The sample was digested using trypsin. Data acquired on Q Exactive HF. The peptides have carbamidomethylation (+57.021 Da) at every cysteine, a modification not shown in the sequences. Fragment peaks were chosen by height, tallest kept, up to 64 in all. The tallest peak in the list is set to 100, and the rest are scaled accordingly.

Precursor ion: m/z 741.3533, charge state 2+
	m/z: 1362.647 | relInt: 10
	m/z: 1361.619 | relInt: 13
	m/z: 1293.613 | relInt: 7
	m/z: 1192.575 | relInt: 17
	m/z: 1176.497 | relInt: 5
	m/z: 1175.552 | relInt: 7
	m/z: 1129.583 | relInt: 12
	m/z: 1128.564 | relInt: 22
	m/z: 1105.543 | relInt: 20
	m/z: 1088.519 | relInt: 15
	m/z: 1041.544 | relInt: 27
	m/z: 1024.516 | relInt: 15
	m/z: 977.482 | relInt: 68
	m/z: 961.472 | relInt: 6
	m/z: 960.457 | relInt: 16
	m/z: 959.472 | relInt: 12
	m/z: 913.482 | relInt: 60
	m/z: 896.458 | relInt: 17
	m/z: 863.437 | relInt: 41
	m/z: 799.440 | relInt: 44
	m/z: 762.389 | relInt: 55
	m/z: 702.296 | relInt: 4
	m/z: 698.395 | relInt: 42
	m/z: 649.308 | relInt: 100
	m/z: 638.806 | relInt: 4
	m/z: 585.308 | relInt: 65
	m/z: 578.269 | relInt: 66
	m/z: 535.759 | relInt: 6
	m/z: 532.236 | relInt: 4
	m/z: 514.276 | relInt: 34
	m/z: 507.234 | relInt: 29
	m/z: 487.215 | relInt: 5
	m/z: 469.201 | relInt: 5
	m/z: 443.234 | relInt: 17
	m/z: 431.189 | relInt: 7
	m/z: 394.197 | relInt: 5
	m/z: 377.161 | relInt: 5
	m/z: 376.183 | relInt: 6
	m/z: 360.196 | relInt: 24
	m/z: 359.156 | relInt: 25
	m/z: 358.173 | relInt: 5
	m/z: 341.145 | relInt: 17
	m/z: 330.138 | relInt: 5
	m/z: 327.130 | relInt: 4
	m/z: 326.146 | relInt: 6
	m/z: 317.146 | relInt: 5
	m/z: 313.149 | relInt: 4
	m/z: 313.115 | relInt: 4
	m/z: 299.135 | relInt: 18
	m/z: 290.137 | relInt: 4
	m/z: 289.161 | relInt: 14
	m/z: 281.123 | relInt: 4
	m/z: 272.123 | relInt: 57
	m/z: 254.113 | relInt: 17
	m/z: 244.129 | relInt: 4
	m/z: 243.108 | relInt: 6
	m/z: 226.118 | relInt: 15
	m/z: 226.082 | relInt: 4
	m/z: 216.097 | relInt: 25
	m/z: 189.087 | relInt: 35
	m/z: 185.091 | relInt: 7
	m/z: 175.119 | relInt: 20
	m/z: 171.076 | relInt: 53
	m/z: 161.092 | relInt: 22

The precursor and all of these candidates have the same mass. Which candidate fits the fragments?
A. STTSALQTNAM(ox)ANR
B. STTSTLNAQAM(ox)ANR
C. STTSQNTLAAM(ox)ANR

Best fit: C

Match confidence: very strong
Fragment assignments: 649.308 -> y6+ | 977.482 -> y9+ | 578.269 -> y5+ | 585.308 -> y6-CH4SO+ | 913.482 -> y9-CH4SO+ | 272.123 -> b3-H2O+ | 762.389 -> y7+ | 171.076 -> b2-H2O+ | 799.440 -> y8-CH4SO+ | 698.395 -> y7-CH4SO+ | 863.437 -> y8+ | 189.087 -> b2+ | 514.276 -> y5-CH4SO+ | 507.234 -> y4+ | 1041.544 -> y10-CH4SO+ | 216.097 -> internal SQ | 359.156 -> b4-H2O+ | 360.196 -> y3+ | 161.092 -> a2+ | 1105.543 -> y10+ | 175.119 -> y1+ | 299.135 -> internal TSQ-H2O | 443.234 -> y4-CH4SO+ | 1192.575 -> y11+ | 960.457 -> y9-NH3+ | 1088.519 -> y10-NH3+ | 289.161 -> y2+ | 959.472 -> y9-H2O+ | 431.189 -> internal TSQN | 1293.613 -> y12+ | 243.108 -> internal QN | 317.146 -> internal TSQ | 330.138 -> internal SQN | 487.215 -> b5-H2O+ | 377.161 -> b4+ | 702.296 -> b7-H2O+ | 638.806 -> y12-NH3++ | 290.137 -> b3+